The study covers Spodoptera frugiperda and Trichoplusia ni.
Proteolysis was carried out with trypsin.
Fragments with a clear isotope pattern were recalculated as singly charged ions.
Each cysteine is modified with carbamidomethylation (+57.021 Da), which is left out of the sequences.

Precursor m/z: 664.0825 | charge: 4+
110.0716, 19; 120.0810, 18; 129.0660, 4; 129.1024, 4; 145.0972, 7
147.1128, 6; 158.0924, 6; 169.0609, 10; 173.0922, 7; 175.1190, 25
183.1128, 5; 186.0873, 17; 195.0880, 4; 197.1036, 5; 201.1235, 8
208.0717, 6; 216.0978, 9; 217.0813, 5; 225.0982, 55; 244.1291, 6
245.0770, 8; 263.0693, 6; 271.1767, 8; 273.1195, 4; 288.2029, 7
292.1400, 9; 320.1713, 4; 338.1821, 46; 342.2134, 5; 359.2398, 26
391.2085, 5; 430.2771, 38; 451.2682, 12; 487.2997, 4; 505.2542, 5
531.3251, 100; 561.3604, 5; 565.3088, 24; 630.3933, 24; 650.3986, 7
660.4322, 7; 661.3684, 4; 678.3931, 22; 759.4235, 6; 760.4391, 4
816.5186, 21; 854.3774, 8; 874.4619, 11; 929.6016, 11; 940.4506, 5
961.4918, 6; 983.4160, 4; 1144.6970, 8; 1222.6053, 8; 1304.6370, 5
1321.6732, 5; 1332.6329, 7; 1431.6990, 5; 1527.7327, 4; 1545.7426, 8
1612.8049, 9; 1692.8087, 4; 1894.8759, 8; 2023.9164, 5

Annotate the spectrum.
175.1190: y1
288.2029: y2
359.2398: y3
430.2771: y4
531.3251: y5
630.3933: y6
874.4619: y8
961.4918: y9
1222.6053: y11
1321.6732: y12
1612.8049: y15
225.0982: b2
338.1821: b3
451.2682: b4
565.3088: b5
678.3931: b6
940.4506: b8
1332.6329: b12
1431.6990: b13
1545.7426: b14
1692.8087: b15
1894.8759: b17
2023.9164: b18
158.0924: y1-NH3
271.1767: y2-NH3
342.2134: y3-NH3
1304.6370: y12-NH3
320.1713: b3-H2O
661.3684: b6-NH3
1527.7327: b14-H2O
197.1036: a2
650.3986: a6
145.0972: TA-CO internal
173.0922: TA internal
183.1128: VT-H2O internal
195.0880: GH internal
201.1235: VT internal
217.0813: DT internal
244.1291: TAA internal
245.0770: DE internal
263.0693: M[Oxidation]D internal
292.1400: PGH internal
391.2085: PGHV internal
505.2542: PGHVN internal
110.0716: imm(H)
120.0810: imm(F)

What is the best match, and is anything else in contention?
SHLLNIM[Oxidation]DTPGHVNFSDEVTAALR, very high, 99%

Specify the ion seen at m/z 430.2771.
The peak at m/z 430.2771 is y4: the last 4 residues (AALR), charge 1+.

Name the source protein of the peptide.
116 kDa U5 small nuclear ribonucleoprotein component (LOC118262309, A0A2H1WWK8, Spodoptera frugiperda), residues 198 to 221 (not unique: other genes encoding it, 1).